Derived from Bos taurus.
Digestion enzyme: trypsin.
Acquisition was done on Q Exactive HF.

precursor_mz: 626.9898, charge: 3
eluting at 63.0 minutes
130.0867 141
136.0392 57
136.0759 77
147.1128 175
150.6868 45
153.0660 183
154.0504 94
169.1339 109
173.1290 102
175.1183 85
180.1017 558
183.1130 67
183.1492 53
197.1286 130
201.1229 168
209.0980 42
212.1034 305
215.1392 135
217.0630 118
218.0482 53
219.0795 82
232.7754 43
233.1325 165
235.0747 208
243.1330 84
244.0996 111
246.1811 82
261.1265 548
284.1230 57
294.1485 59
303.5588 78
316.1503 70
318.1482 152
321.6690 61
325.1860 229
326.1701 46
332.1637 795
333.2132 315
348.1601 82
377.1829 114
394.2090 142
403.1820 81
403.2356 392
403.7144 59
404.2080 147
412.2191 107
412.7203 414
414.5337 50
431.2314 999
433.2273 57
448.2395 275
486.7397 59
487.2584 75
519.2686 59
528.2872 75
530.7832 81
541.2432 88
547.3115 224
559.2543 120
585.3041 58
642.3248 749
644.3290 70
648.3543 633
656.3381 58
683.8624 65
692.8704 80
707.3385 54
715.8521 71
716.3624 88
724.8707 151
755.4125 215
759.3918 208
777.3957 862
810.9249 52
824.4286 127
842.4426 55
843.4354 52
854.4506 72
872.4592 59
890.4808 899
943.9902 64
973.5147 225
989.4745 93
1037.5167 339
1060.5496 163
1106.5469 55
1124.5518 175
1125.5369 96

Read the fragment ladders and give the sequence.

The precursor's neutral mass is 1877.948 Da, given m/z 626.9898 and charge 3+.

y series read C-terminus first; origin at water plus a proton (19.018):
y1 147.1128: +128.0950 = K
y2 246.1811: +99.0683 = V
y3 333.2132: +87.0321 = S
y4 448.2395: +115.0263 = D
y5 547.3115: +99.0720 = V
y6 648.3543: +101.0428 = T
y7 777.3957: +129.0414 = E
y8 890.4808: +113.0851 = L/I
y9 1037.5167: +147.0359 = M(+15.99)
y10 1124.5518: +87.0351 = S
Delta (MH+ - last y): 754.40 = a gap (residues unknown)

b-ion ladder, read starting at the N-terminus, from a single proton (1.007):
b2 261.1265: +260.1192 = a gap consistent with L/I + M(+15.99), or P + Y
b3 332.1637: +71.0372 = A
b4 431.2314: +99.0677 = V
b5 528.2872: +97.0558 = P
b6 642.3248: +114.0376 = N
b7 755.4125: +113.0877 = L/I
b8 842.4426: +87.0301 = S
b9 989.4745: +147.0319 = M(+15.99)

These steps get as far as [260.1192]AVPNLSM(ox)LETVDSVK, leaving the gaps open. Any L could be I.

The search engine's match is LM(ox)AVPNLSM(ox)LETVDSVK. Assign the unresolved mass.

LM(ox) weighs 260.119, for the gap of 260.1192.
Peptide mass: 1877.948 Da (calculated).

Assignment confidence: very strong
Marked peaks: [(147.1128, "y1 +K"), (246.1811, "y2 +V"), (333.2132, "y3 +S"), (448.2395, "y4 +D"), (547.3115, "y5 +V"), (648.3543, "y6 +T"), (777.3957, "y7 +E"), (890.4808, "y8 +L"), (1037.5167, "y9 +M(ox)"), (519.2686, "y9^2"), (1124.5518, "y10 +S"), (724.8707, "y13^2 +PNL"), (261.1265, "b2 +LM(ox)"), (332.1637, "b3 +A"), (431.2314, "b4 +V"), (528.2872, "b5 +P"), (642.3248, "b6 +N"), (755.4125, "b7 +L"), (842.4426, "b8 +S"), (989.4745, "b9 +M(ox)"), (130.0867, "y1-17"), (759.3918, "y7-18"), (973.5147, "y9-64"), (1060.5496, "y10-64"), (1106.5469, "y10-18"), (692.8704, "y13-64^2"), (716.3624, "y13-17^2"), (197.1286, "b2-64"), (824.4286, "b8-18"), (233.1325, "a2"), (403.2356, "a4"), (173.1290, "internal LS-28"), (183.1130, "internal LS-18"), (201.1229, "internal LS"), (212.1034, "internal PN"), (215.1392, "internal LE-28"), (217.0630, "internal SM(ox)-18"), (219.0795, "internal M(ox)A"), (235.0747, "internal SM(ox)"), (243.1330, "internal LE"), (316.1503, "internal TVD"), (318.1482, "internal M(ox)AV"), (325.1860, "internal PNL"), (348.1601, "internal LSM(ox)"), (403.1820, "internal TVDS"), (412.2191, "internal PNLS"), (559.2543, "internal PNLSM(ox)")]